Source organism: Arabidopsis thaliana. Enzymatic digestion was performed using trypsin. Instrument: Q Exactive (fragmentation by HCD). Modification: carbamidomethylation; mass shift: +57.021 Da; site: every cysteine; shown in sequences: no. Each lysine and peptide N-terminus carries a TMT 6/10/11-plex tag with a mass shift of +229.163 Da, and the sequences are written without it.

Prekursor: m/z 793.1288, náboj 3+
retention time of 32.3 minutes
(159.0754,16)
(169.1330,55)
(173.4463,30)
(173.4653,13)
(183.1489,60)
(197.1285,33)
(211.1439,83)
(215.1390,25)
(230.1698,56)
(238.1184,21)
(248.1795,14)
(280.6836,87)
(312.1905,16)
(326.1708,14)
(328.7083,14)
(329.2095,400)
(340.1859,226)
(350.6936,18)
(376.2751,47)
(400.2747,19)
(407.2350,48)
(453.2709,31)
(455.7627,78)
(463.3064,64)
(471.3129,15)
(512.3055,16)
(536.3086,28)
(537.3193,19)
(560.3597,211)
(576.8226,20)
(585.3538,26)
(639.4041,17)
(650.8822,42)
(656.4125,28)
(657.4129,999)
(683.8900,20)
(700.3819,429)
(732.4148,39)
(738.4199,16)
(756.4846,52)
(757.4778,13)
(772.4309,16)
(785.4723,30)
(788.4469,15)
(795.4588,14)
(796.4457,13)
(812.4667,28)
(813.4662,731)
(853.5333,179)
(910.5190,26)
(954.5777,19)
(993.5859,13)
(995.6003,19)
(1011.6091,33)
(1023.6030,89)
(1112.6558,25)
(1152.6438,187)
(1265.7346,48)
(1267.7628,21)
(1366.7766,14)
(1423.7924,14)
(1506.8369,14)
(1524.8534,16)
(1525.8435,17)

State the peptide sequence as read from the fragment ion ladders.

The precursor at m/z 793.1288 with charge 3+ has a neutral mass of 2376.365 Da.

y series, read from the C-terminus, starting from water plus a proton (19.018):
y1 376.2751: +357.2573 = K(+229.16)
y2 463.3064: +87.0313 = S
y3 560.3597: +97.0533 = P
y4 657.4129: +97.0532 = P
y5 756.4846: +99.0717 = V
y6 853.5333: +97.0487 = P
y7 954.5777: +101.0444 = T
y8 1011.6091: +57.0314 = G
y9 1112.6558: +101.0467 = T
The last y ion falls 1264.72 short of MH+, which corresponds to a gap of unknown composition

In the b series, reading runs from the N-terminus and begins at a proton (1.007):
b2 400.2747: +399.2674 = possibly A + V, or G + L/I, after taking off the terminal +229.16 (order not shown)
b3 471.3129: +71.0382 = A
b4 585.3538: +114.0409 = N
b5 700.3819: +115.0281 = D
b6 813.4662: +113.0843 = L/I
b7 910.5190: +97.0528 = P
b8 1023.6030: +113.0840 = L/I
b9 1152.6438: +129.0408 = E
b10 1265.7346: +113.0908 = L/I
b11 1366.7766: +101.0420 = T
b12 1423.7924: +57.0158 = G
b13 1524.8534: +101.0610 = T

Putting the steps together: [399.2674 Da]ANDLPLELTGTPVPPSK. This is not a full sequence. I and L are not distinguished.

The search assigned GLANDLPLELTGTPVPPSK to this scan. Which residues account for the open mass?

399.2674 Da is (tmt)-GL, whose residues add up to 399.268.
The whole peptide comes to 2376.367 Da, against 2376.365 measured.

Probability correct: 99%
Interpreted peaks: 159.08 (int(TG)), 169.13 (int(PV-28)), 183.15 (int(LP-28)), 197.13 (int(PV)), 211.14 (int(LP)), 215.14 (int(LT)), 230.17 (whole tag), 280.68 (y3^2+), 326.17 (int(DLP)), 329.21 (y4^2+), 340.19 (int(PLE)), 376.28 (y1), 400.27 (b2), 453.27 (int(LPLE)), 463.31 (y2), 471.31 (b3), 560.36 (y3), 585.35 (b4), 639.40 (y4-18), 657.41 (y4), 700.38 (b5), 756.48 (y5), 785.47 (a6), 795.46 (b6-18), 796.45 (b6-17), 813.47 (b6), 853.53 (y6), 910.52 (b7), 954.58 (y7), 993.59 (y8-18), 1011.61 (y8), 1023.60 (b8), 1112.66 (y9), 1152.64 (b9), 1265.73 (b10), 1366.78 (b11), 1423.79 (b12), 1506.84 (b13-18), 1524.85 (b13)